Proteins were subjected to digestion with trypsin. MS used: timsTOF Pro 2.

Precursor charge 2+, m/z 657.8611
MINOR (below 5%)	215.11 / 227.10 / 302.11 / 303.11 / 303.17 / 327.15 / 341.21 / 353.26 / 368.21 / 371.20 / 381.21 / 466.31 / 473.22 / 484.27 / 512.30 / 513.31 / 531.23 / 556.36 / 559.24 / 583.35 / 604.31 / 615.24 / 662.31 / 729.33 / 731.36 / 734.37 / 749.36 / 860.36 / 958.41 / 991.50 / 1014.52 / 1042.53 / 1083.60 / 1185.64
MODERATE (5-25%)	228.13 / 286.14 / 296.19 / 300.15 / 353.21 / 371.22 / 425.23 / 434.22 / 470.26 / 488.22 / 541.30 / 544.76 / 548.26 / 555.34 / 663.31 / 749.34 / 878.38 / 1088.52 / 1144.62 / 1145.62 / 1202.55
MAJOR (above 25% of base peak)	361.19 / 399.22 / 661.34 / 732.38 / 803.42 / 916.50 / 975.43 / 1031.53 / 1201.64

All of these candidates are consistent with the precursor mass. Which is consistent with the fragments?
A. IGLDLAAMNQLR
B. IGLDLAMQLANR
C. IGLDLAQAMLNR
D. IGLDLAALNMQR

Choice D, IGLDLAALNMQR. Matched b and y ions stand at 10 for A, 9 for B, 9 for C and 13 for D.

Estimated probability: 0.99
Peaks accounted for: int GLD at 286.14, int DLA at 300.15, y2 at 303.17, b4-H2O at 381.21, b4 at 399.22, y3 at 434.22, b5 at 512.30, y4-NH3 at 531.23, y4 at 548.26, b6 at 583.35, y5 at 661.34, y6 at 732.38, y7 at 803.42, y8 at 916.50, y9-NH3 at 1014.52, y9 at 1031.53, y10 at 1144.62, y11 at 1201.64